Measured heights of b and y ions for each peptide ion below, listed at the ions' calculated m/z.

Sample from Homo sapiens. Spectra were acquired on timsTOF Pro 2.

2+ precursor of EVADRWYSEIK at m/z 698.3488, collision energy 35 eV
260.20 32 y2
389.24 56 y3
476.27 63 y4
571.28 30 b5
825.41 16 y6
920.43 15 b7
981.52 14 y7
1007.46 28 b8
1096.54 12 y8
1136.50 100 b9
1167.58 32 y9
1249.58 46 b10
1266.65 58 y10

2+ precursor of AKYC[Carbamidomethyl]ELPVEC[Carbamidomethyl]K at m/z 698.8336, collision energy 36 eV
363.20 100 b3
436.19 100 y3
535.25 69 y4
632.31 31 y5
652.28 29 b5
745.39 80 y6
765.36 89 b6
1034.46 29 y8
1197.53 66 y9
1250.55 34 b10

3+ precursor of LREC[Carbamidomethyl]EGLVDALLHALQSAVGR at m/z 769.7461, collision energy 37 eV
270.19 27 b2
331.21 41 y3
402.25 12 y4
429.71 72 b7++
469.76 100 y9++
479.24 42 b8++
489.28 32 y5
526.30 20 y10++
536.76 57 b9++
572.28 55 b10++
582.85 56 y11++
617.34 21 y6
618.36 52 y12++
628.82 54 b11++
685.36 64 b12++
688.31 10 b5
725.41 20 y14++
730.42 65 y7
745.33 20 b6
753.89 27 b13++
789.41 23 b14++
801.46 67 y8
845.95 43 b15++
858.41 22 b7
909.98 51 b16++
938.52 66 y9
957.48 22 b8
1038.55 12 b19++
1051.60 11 y10
1072.51 24 b9
1143.55 58 b10
1235.72 25 y12
1256.63 36 b11
1350.75 20 y13
1369.71 30 b12

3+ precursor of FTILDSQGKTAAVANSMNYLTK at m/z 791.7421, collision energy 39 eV
248.16 88 y2
361.24 100 y3
362.21 47 b3
428.72 63 y7++
475.29 14 b4
524.31 51 y4
546.29 59 b10++
581.81 84 b11++
590.32 29 b5
606.31 69 y11++
638.35 85 y5
769.39 60 y6
805.41 15 b7
856.42 70 y7
949.97 29 y18++
970.47 18 y8
1006.51 75 y19++
1006.99 85 b19++
1041.50 62 y9
1063.05 45 y20++
1063.53 33 b20++
1113.58 89 y21++
1140.57 66 y10
1162.61 44 b11
1211.61 71 y11
1233.65 48 b12
1282.65 66 y12
1332.72 15 b13

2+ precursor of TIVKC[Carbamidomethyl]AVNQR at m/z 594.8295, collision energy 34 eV
314.21 36 b3
516.29 50 y4
587.33 71 y5
602.33 44 b5
673.37 27 b6
747.36 65 y6
772.44 13 b7
875.45 100 y7
974.52 56 y8